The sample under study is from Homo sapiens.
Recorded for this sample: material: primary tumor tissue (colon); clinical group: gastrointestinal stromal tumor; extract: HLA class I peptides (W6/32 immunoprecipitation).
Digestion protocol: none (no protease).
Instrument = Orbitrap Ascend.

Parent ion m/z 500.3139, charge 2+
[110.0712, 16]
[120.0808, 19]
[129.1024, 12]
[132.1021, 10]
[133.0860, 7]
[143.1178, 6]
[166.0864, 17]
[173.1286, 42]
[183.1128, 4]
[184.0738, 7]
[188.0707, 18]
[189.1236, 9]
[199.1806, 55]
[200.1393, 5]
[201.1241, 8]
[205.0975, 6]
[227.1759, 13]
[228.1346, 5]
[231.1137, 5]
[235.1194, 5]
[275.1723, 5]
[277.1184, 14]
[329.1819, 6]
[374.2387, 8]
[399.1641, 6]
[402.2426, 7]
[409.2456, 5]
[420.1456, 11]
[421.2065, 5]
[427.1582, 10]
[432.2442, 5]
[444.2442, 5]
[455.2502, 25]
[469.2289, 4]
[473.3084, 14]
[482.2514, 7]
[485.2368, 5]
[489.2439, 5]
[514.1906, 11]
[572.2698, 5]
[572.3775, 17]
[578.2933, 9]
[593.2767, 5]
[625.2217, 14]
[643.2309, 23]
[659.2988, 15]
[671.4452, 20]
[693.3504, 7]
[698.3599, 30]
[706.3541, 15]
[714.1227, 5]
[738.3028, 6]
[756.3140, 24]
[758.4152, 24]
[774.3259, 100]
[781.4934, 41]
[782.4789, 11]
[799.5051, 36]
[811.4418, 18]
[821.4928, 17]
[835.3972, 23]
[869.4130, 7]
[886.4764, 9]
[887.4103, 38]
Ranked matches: {"SIQVVVVQK": "confident, 99%"}
Modified residues: none
Molecular formula: C45H82N12O13
Calculated monoisotopic mass: 998.6124 Da
Mass error: +0.8 ppm
Intensity explained: 19%
Cleavages seen: 6 of 8
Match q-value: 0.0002
Protein: Alpha-parvin (PARVA, Q9NVD7)
Residues: 212-220
Protein's organism: Homo sapiens
Neutral mass: 998.613 Da
Peak identities:
173.1286: a(2)
799.5051: y(7)
671.4452: y(6)
572.3775: y(5)
473.3084: y(4)
129.1024: y(1)-H2O
782.4789: y(7)-NH3
201.1241: b(2)
374.2387: y(3)
329.1819: b(3)
275.1723: y(2)
183.1128: b(2)-H2O
Likely interfering peptide: LLDSSHSEL [z=2] - y(1) 132.1021, b(2) 227.1759, y(4) 485.2368, y(5) 572.2698, y(6) 659.2988, y(7) 774.3259, y(8) 887.4103